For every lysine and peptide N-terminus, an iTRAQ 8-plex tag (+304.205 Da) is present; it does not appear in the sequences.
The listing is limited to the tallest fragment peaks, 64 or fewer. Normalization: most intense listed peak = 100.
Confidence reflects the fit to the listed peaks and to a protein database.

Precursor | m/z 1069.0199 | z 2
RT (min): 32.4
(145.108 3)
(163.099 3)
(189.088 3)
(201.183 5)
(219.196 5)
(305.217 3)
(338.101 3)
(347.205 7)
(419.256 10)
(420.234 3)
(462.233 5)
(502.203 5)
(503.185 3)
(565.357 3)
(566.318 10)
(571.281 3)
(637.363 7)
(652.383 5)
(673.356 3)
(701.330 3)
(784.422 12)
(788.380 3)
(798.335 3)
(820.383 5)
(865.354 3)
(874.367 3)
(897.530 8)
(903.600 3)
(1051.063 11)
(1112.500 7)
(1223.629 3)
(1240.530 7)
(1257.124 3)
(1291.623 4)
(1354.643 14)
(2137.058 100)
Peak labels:
347.205 y3 +ATR
462.233 y4 +D
820.383 y7 +TQE
1112.500 y9 +YE
1240.530 y10 +Q
419.256 b1 +N
566.318 b2 +F
637.363 b3 +A
784.422 b4 +F
897.530 b5 +I
701.330 y6-H2O
2137.058 prec
Putative peptide: NFAFIQYETQEDATR - 99%
Mods: only the fixed ones
Calculated monoisotopic mass: 2136.0431 Da
Error: -8.3 ppm
Matched intensity: 63%
Bond coverage: 9 of 14
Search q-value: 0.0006
Observed mass: 2136.025 Da
Stretches of unproven order: Y7-E8, T9-E11, A13-R15

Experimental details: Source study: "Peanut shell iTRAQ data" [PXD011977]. The sample material stems from Arachis hypogaea. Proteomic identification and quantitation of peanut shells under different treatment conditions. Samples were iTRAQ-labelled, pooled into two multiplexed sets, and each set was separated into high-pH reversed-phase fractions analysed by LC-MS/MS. Experimental condition: run type: fraction series; material: shell; extract: high-pH reversed-phase peptide fraction; itraq channels: mixed treatment conditions. Digestion of the proteins employed trypsin. The data come from TripleTOF 5600.